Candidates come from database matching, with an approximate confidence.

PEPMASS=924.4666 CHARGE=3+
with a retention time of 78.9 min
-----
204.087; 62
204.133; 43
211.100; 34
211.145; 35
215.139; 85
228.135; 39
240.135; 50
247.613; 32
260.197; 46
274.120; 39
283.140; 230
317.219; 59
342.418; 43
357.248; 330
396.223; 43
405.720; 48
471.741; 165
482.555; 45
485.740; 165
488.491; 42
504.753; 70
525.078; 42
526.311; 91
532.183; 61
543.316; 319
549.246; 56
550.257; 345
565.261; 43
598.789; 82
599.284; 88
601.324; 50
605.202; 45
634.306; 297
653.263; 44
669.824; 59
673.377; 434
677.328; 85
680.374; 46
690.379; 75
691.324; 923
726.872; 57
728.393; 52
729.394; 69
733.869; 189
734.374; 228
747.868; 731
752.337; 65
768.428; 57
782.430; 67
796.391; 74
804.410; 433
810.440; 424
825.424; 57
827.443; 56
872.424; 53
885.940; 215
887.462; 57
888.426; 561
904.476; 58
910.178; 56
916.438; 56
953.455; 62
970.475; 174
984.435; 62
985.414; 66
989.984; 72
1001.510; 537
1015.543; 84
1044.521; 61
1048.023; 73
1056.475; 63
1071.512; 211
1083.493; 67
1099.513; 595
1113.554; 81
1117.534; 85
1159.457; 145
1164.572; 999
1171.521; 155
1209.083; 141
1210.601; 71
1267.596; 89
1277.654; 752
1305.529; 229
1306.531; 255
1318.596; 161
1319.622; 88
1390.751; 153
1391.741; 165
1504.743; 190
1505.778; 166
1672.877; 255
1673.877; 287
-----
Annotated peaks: 260.197 (y2+), 357.248 (y3+), 728.393 (y6+), 888.426 (y7+), 1001.510 (y8+), 1164.572 (y9+), 1277.654 (y10+), 1390.751 (y11+), 1672.877 (y14+), 526.311 (b4+), 673.377 (b5+), 810.440 (b6+), 405.720 (b6++), 970.475 (b7+), 485.740 (b7++), 1099.513 (b8+), 550.257 (b8++), 598.789 (b9++), 1267.596 (b10+), 634.306 (b10++), 691.324 (b11++), 747.868 (b12++), 804.410 (b13++), 885.940 (b14++), 953.455 (b7-NH3+), 1071.512 (a8+), 211.145 (internal PL), 228.135 (internal NI), 274.120 (internal IC[Carbamidomethyl]), 283.140 (internal PAN), 396.223 (internal PANI), 532.183 (internal C[Carbamidomethyl]ENQ), 1673.877 (y14+ 13C)
Putative IDs: {"[Carbamyl]-IRNVFHC[Carbamidomethyl]EPANILYIC[Carbamidomethyl]ENQPLK": 0.99}
Mods: carbamylation on the N-terminus, carbamidomethylation on C7 and carbamidomethylation on C16 | Molecular formula: C122H191N35O35S2 | Theoretical neutral mass: 2770.3683 Da | Mass error: +3.5 ppm | Protein's organism: Homo sapiens | Stretches of unproven order: I1-V4, E17-Q19, L21-K22

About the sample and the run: This one is from Homo sapiens. The sample: strain: U2OS; treatment: untreated; time: 0 h; extract: His10-SUMO-2 conjugate purification (denaturing). Peptides were produced with trypsin as the protease. MS2 fragmentation method: HCD.